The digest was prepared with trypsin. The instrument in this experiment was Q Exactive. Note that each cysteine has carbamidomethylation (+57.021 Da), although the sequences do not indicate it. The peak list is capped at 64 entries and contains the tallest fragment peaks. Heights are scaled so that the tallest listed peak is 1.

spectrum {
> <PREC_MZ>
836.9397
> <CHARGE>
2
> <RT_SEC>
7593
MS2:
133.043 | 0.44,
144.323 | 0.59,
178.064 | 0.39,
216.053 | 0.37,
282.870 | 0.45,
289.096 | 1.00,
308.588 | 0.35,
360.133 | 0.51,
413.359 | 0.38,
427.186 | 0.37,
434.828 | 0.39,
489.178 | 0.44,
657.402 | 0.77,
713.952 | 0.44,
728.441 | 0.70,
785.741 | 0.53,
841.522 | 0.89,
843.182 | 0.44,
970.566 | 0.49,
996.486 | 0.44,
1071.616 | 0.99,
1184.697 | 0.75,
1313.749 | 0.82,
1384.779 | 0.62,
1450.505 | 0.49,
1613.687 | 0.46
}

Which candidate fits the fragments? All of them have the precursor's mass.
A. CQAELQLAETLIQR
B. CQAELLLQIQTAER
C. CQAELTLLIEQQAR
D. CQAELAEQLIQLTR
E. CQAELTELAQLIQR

E, namely CQAELTELAQLIQR.

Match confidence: secure, 99%
Ion assignments:
y5: 657.40
y6: 728.44
y7: 841.52
y8: 970.57
y9: 1071.62
y10: 1184.70
y11: 1313.75
y12: 1384.78
b2: 289.10
b3: 360.13
b4: 489.18
a1: 133.04